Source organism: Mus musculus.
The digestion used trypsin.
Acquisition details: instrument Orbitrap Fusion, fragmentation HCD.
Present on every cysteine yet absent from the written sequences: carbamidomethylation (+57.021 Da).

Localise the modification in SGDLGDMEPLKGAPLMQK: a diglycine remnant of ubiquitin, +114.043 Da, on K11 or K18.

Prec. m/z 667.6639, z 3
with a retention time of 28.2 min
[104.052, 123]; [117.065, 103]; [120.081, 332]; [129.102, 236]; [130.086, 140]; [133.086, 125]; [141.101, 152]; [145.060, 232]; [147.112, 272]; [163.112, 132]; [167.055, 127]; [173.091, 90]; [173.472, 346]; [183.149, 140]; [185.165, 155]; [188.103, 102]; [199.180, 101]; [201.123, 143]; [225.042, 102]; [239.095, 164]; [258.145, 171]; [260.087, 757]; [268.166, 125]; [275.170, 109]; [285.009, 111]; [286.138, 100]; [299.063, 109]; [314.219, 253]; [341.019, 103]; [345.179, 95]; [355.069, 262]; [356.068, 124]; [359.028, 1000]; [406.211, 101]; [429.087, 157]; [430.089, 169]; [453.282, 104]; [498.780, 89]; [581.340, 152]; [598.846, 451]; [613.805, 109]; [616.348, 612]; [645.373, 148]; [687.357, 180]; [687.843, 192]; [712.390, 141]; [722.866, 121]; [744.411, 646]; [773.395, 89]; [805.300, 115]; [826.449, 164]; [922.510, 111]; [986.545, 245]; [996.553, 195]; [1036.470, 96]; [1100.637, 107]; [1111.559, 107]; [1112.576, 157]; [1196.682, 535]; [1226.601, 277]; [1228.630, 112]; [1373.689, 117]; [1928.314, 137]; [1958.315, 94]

Take y1 at 147.112, y5 at 616.348 and y7 at 744.411: this evidence fits K11 and not K18. SGDLGDMEPLK[GG]GAPLMQK, modified at K11.

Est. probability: 99%
Annotation: 147.112 is y1; 275.170 is y2; 406.211 is y3; 616.348 is y5; 744.411 is y7; 986.545 is y8; 1196.682 is y10; 598.846 is y10²⁺; 145.060 is b2; 260.087 is b3; 805.300 is b8; 129.102 is y1-H2O; 130.086 is y1-NH3; 258.145 is y2-NH3; 117.065 is a2; 286.138 is int. GDL; 453.282 is int. PLK[GG]; 581.340 is int. PLK[GG]GA; 104.052 is Imm-M